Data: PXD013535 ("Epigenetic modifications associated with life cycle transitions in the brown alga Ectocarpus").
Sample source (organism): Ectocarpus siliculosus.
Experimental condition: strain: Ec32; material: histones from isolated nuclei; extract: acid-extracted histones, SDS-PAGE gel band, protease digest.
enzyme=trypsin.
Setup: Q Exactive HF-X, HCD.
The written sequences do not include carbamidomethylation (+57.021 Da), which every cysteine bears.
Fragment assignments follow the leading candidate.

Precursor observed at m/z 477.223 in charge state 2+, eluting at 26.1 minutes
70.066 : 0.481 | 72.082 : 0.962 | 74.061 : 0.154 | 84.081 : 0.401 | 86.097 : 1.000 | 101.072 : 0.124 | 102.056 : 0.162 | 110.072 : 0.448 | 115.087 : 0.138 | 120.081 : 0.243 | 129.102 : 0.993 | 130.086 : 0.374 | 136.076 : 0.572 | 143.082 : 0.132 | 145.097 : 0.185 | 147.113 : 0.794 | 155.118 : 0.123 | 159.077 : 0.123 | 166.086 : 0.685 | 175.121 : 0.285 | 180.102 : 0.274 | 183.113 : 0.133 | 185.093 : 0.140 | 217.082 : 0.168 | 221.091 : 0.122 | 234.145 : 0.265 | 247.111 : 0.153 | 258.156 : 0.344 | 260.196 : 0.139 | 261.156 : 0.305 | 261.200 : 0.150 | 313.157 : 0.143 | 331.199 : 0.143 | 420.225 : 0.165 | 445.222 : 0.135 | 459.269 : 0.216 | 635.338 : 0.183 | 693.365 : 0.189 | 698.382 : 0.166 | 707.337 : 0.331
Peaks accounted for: 147.113 is y1 +K, 234.145 is y2 +S, 420.225 is y3 +W, 707.337 is y6 +SAE, 247.111 is b2 +VM[Oxidation], 129.102 is y1-H2O, 130.086 is y1-NH3, 183.113 is b2-CH4SO, 445.222 is prec-CH4SO^2, 72.082 is imm. V, 84.081 is imm. K-NH3, 102.056 is imm. E
Best hit: VM[Oxidation]SAEWSK
Conf.: confident
Modifications: oxidation on M2
Monoisotopic mass: 952.4324 Da
Explained intensity: 40%
Bonds covered: 4 of 7